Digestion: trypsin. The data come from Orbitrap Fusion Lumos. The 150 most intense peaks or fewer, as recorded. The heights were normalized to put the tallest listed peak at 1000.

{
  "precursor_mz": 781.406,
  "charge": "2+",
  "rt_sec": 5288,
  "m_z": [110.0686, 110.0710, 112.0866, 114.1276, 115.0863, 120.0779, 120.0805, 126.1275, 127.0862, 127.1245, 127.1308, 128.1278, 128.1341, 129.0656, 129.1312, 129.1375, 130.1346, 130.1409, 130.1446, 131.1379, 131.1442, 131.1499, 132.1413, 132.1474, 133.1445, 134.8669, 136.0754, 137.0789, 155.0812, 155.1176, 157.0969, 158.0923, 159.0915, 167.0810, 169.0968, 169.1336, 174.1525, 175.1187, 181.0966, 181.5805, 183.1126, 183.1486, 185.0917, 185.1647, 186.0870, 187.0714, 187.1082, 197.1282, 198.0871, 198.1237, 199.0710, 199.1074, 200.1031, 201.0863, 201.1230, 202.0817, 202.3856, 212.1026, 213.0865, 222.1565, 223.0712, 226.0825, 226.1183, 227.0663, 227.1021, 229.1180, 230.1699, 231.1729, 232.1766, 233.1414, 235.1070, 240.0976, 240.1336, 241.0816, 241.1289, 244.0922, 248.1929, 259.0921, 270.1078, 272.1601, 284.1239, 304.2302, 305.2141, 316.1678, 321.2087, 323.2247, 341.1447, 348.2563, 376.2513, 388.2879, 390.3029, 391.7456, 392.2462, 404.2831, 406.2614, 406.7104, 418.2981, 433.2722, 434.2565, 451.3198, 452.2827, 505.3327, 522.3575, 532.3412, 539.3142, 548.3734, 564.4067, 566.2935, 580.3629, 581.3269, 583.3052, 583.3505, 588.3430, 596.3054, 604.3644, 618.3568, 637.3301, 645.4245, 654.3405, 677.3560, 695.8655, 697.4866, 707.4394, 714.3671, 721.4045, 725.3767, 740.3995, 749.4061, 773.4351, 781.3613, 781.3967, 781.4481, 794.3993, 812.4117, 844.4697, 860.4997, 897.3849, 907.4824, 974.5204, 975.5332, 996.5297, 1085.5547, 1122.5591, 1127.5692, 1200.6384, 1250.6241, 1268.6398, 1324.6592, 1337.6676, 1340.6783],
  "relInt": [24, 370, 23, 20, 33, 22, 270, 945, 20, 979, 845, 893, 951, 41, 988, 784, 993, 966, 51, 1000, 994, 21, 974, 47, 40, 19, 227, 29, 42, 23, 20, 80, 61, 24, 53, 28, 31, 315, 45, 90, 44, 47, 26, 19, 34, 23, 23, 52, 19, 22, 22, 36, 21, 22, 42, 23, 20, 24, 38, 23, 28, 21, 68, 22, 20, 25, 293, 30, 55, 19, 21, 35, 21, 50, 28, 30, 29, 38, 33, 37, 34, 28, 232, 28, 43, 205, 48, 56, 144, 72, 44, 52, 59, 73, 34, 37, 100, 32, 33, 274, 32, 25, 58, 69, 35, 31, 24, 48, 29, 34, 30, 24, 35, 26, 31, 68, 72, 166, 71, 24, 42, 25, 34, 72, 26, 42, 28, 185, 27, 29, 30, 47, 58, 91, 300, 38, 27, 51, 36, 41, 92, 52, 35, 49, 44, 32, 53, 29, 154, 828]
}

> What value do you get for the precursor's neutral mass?
1560.797 Da, found by subtracting 1.00728 from the m/z and multiplying the difference by 2.

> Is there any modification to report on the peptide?
The answer is yes: a TMTpro tag on the N-terminus and oxidation on M10.

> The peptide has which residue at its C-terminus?
Arginine (R).

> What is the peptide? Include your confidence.
(tmtpro)-AYDASLAMLM(ox)R - 0.85; or (tmtpro)-AYDASLAM(ox)LMR - 0.15
Too few site-determining ions to place the modification firmly.

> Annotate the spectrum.
* 131.1379 = reporter
* 131.1442 = reporter
* 130.1346 = reporter
* 129.1312 = reporter
* 127.1245 = reporter
* 132.1413 = reporter
* 130.1409 = reporter
* 128.1341 = reporter
* 126.1275 = reporter
* 128.1278 = reporter
* 127.1308 = reporter
* 129.1375 = reporter
* 175.1187 = y_1
* 844.4697 = y_8-CH4SO
* 305.2141 = cleaved tag
* 136.0754 = immonium Y
* 749.4061 = prec-CH4SO²⁺
* 376.2513 = b_1
* 996.5297 = b_7
* 812.4117 = b_5
* 158.0923 = y_1-NH3
* 654.3405 = b_3
* 794.3993 = b_5-H2O
* 348.2563 = a_1
* 130.1446 = reporter
* 907.4824 = b_6-H2O
* 1127.5692 = b_8
* 132.1474 = reporter
* 725.3767 = b_4
* 133.1445 = reporter
* 1122.5591 = y_10-CH4SO
* 539.3142 = b_2
* 137.0789 = immonium Y isotope
* 773.4351 = y_7-CH4SO
* 112.0866 = immonium R-NH3
* 131.1499 = reporter